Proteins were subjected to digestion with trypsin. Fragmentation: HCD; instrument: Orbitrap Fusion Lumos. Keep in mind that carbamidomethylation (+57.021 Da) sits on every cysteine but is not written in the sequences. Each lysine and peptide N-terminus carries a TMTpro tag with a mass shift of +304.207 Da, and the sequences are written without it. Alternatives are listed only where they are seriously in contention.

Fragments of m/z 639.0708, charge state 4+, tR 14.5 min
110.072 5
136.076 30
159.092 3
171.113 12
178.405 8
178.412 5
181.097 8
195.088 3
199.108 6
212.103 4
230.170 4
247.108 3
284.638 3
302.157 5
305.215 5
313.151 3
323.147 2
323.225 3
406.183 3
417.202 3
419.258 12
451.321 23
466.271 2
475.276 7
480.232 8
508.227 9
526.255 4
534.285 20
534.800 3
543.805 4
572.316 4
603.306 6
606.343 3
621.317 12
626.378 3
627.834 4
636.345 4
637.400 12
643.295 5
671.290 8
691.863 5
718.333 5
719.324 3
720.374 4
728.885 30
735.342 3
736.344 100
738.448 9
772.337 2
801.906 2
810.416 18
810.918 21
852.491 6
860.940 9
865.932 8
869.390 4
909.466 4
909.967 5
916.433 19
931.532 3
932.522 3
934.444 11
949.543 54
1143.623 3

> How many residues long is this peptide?
The peptide is 17 residues long.

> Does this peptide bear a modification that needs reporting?
No, nothing to report.

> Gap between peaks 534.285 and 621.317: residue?
The gap comes to 87.032. The residue that fits is serine (S), residue mass 87.032.

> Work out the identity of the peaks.
451.321 [y1 +K]; 637.400 [y2 +W]; 738.448 [y3 +T]; 852.491 [y4 +N]; 949.543 [y5 +P]; 475.276 [y5^2+]; 543.805 [y6^2+ +H]; 1143.623 [y7 +G]; 572.316 [y7^2+]; 636.345 [y8^2+ +Q]; 728.885 [y10^2+ +GQ]; 810.416 [y11^2+ +Y]; 860.940 [y12^2+ +T]; 909.466 [y13^2+ +P]; 419.258 [b1 +N]; 534.285 [b2 +D]; 621.317 [b3 +S]; 736.344 [b4 +D]; 934.444 [b6 +PT]; 931.532 [y5-H2O]; 932.522 [y5-NH3]; 466.271 [y5-H2O^2+]; 534.800 [y6-H2O^2+]; 627.834 [y8-NH3^2+]; 691.863 [y9-NH3^2+]; 720.374 [y10-NH3^2+]; 801.906 [y11-NH3^2+]; 603.306 [b3-H2O]; 718.333 [b4-H2O]; 719.324 [b4-NH3]; 916.433 [b6-H2O]; 171.113 [internal-PT-CO]; 181.097 [internal-PT-H2O]; 195.088 [internal-GH]; 199.108 [internal-PT]; 212.103 [internal-PN]; 313.151 [internal-PNT]; 323.147 [internal-QGH]; 406.183 [internal-GHPN]; 110.072 [immonium H]; 136.076 [immonium Y]; 159.092 [immonium W]; 305.215 [tag ion]; 810.918 [y11^2+ 13C]; 909.967 [y13^2+ 13C]

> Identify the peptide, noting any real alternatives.
NDSDPTYGQQGHPNTWK [99%]

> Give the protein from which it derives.
Lipoma-preferred partner (LPP, Q93052), residues 311 to 327.

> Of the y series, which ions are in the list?
y1, y2, y3, y4, y5, y6, y7, y8, y10, y11, y12 and y13.